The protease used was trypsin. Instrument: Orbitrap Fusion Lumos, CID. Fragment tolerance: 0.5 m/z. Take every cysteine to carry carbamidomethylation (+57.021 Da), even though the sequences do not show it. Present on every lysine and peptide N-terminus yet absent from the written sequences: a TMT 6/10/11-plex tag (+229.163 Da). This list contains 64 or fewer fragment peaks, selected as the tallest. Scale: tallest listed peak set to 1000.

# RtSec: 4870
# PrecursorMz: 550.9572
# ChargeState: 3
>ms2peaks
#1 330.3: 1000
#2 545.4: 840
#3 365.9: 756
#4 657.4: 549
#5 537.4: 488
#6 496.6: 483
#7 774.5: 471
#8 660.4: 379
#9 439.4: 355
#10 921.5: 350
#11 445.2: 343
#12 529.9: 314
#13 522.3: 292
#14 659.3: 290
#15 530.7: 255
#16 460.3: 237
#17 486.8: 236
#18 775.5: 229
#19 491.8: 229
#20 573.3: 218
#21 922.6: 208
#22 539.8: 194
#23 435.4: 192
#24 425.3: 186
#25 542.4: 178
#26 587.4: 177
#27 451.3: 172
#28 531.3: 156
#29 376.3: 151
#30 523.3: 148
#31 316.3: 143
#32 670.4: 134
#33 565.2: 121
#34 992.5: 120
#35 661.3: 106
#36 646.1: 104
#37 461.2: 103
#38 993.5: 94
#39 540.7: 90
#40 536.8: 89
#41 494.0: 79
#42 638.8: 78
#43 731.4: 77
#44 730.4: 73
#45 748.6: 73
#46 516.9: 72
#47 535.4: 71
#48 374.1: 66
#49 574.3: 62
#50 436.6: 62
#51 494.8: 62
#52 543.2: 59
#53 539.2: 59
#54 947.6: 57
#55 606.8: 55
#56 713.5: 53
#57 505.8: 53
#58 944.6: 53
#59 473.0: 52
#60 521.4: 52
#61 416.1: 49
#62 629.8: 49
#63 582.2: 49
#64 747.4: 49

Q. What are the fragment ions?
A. 330.3 is b3^2, 545.4 is precursor-18^3, 365.9 is b4^2, 496.6 is b6^2 or y8^2, 774.5 is y6, 660.4 is y5, 439.4 is b5^2, 921.5 is y7, 522.3 is b2, 659.3 is b3, 460.3 is y3, 775.5 is y6 isotope, 573.3 is y4, 922.6 is y7 isotope, 539.8 is b7^2, 587.4 is b8-18^2, 565.2 is y9^2, 992.5 is y8, 661.3 is y5 isotope, 646.1 is b9^2, 993.5 is y8 isotope, 730.4 is b4, 574.3 is y4 isotope, 629.8 is y10^2

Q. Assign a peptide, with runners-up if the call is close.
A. YEHAFNSIVWR
Certainty: 0.99

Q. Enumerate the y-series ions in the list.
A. y3, y4, y5, y6, y7, y8, y9 and y10.

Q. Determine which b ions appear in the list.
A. b2, b3, b4, b5, b7 and b9.

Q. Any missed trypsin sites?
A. None were missed.

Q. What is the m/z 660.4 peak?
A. At m/z 660.4 the ion is y5, which denotes the last 5 residues (SIVWR), charge 1+.